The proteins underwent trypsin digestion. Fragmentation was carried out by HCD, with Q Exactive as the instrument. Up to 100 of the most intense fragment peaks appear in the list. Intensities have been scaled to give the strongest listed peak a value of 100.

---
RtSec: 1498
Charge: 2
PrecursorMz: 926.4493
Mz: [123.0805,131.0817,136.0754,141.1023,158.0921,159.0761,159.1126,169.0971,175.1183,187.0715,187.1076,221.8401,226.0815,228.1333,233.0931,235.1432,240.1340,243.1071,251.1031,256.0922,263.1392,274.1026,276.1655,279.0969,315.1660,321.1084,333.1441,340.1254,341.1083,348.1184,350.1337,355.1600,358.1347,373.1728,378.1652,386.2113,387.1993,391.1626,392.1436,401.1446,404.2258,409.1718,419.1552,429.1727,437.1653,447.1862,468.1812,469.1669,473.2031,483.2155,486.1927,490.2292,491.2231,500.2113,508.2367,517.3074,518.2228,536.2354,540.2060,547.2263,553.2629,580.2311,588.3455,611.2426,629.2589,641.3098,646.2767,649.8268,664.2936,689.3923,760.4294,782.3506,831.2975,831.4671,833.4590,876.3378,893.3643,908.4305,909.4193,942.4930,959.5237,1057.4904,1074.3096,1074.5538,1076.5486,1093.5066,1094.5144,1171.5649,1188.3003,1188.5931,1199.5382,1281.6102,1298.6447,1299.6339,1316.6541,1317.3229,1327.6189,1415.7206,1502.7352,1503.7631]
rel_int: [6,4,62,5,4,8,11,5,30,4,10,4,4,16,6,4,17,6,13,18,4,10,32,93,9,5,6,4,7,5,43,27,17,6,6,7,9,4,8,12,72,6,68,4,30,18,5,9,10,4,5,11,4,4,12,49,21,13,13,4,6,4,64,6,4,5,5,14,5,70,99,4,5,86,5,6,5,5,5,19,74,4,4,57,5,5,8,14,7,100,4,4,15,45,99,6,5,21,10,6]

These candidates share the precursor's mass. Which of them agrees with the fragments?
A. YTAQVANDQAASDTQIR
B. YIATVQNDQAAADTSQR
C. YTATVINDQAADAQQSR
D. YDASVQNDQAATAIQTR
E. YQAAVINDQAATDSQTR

D, peptide YDASVQNDQAATAIQTR. Matched b and y ions by option: 2 for A, 1 for B, 1 for C, 19 for D and 3 for E.

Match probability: 99%
Interpreted peaks: y11 (1188.59) | y12 (1316.65) | y7 (760.43) | b2 (279.10) | y8 (831.47) | y9 (959.52) | y3 (404.23) | y6 (689.39) | b4-H2O (419.16) | y5 (588.35) | Imm-Y (136.08) | y10 (1074.55) | y4 (517.31) | y12-NH3 (1299.63) | b3 (350.13) | y2 (276.17) | y1 (175.12) | b4 (437.17) | b5-H2O (518.22) | y13 (1415.72) | y9-NH3 (942.49) | internal-DAS-H2O (256.09) | internal-QND (358.13) | internal-VQ (228.13) | y12-H2O (1298.64) | y12-H2O++ (649.83) | y11-NH3 (1171.56) | b5 (536.24) | a2 (251.10) | a5 (508.24) | internal-SV-CO (159.11) | internal-SV (187.11) | internal-DAS (274.10) | y3-NH3 (387.20) | internal-SVQ (315.17) | internal-AS (159.08) | y3-H2O (386.21) | internal-QN (243.11) | a4 (409.17) | b8-NH3 (876.34) | internal-DASV (373.17) | b6-H2O (646.28) | b8 (893.36) | b6 (664.29) | internal-QNDQ (486.19) | internal-SV-H2O (169.10) | internal-DA (187.07) | y1-NH3 (158.09) | internal-AS-CO (131.08) | internal-NDQA (429.17)